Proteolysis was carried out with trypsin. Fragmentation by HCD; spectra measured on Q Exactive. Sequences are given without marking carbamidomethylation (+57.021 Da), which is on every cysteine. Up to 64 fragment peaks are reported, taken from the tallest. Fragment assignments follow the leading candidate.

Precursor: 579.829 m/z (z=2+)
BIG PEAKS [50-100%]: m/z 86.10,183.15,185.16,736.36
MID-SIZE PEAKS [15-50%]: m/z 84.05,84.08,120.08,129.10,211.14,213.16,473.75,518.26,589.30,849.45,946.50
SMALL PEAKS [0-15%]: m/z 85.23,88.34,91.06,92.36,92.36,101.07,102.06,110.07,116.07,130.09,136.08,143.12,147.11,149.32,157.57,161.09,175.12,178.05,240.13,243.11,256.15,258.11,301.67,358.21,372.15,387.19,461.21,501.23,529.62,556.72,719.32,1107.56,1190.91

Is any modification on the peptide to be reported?
No, none.

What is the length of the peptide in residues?
Residue count: 10.

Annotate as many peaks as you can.
y1	147.11
y4	518.26
y5	589.30
y6	736.36
y7	849.45
y8	946.50
y8^2	473.75
b2	213.16
y1-18	129.10
y1-17	130.09
y3-17	387.19
y4-17	501.23
a2	185.16
int(LP-28)	183.15
int(LP)	211.14
int(NQ)	243.11
int(QE)	258.11
int(PLF)	358.21
int(NQE)	372.15
int(FANQ)	461.21
imm. E-18	84.05
imm. K-17	84.08
imm. L/I	86.10
imm. Q	101.07
imm. E	102.06
imm. F	120.08

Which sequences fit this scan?
VLPLFANQEK
Match probability: 0.99
Other contenders: none in contention

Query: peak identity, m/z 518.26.
m/z 518.26 is identified as y4, representing the last 4 residues (NQEK), charge 1+.

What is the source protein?
Tumor-associated calcium signal transducer 2 (TACD2, B5XFC3), residues 219 to 228.